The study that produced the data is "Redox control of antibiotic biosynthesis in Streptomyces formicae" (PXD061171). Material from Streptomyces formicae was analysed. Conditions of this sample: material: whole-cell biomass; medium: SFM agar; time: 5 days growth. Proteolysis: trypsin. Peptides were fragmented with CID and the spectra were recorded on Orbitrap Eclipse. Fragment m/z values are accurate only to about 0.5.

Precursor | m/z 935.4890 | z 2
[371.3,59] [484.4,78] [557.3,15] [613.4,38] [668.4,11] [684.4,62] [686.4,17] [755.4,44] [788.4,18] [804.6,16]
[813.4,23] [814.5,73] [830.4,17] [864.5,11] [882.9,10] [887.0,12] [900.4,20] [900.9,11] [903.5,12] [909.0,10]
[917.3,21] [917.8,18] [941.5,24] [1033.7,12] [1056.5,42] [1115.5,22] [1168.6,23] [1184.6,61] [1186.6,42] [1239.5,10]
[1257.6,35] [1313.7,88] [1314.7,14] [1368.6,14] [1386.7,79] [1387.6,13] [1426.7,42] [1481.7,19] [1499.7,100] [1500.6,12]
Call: SGVSLLEQDWAAELPVR
Posterior probability: 0.99
Formula: C83H132N22O27 | Theoretical neutral mass: 1868.9632 Da | Precursor mass error: +0.1 ppm | Intensity explained: 84% | From protein: 3-oxoacyl-[acyl-carrier-protein] synthase 2 (KY5_2468, A0A291Q7I7) | Organism: Streptomyces formicae | Neutral mass: 1868.963 Da | Order taken from the database: S1-L5, P15-R17
Labelled peaks: {"1499.7": "b14", "1313.7": "y11", "1386.7": "b13", "484.4": "y4", "814.5": "b8", "684.4": "y6", "1184.6": "y10", "371.3": "y3", "755.4": "y7", "1426.7": "y12", "1056.5": "y9", "1186.6": "b11", "613.4": "y5", "1257.6": "b12", "941.5": "y8", "1168.6": "b11-18", "1115.5": "b10", "1481.7": "b14-18", "686.4": "b7", "557.3": "b6", "1314.7": "y11+i", "1368.6": "b13-18", "1387.6": "b13+i", "1500.6": "b14+i", "668.4": "b7-18", "882.9": "y16-18^2", "1239.5": "b12-18"}